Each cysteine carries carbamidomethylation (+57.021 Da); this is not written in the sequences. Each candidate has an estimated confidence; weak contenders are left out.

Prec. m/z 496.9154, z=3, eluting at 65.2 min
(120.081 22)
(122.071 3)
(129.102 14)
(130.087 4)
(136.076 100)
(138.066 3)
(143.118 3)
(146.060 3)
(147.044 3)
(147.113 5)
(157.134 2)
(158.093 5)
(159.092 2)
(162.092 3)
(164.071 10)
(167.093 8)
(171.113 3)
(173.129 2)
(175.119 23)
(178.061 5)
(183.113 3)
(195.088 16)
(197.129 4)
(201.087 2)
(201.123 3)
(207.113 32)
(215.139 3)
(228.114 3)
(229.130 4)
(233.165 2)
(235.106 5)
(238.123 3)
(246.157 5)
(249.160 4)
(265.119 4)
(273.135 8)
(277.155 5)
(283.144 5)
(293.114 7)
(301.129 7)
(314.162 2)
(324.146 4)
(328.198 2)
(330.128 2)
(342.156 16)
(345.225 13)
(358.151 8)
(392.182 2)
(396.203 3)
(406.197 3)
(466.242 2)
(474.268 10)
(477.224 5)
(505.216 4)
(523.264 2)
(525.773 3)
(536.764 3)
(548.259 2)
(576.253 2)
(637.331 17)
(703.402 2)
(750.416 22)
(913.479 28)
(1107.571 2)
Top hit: no peptide assigned
Measured neutral mass: 1487.724 Da

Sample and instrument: Proteins were subjected to digestion with trypsin. Precursors were fragmented using HCD; instrument: Q Exactive.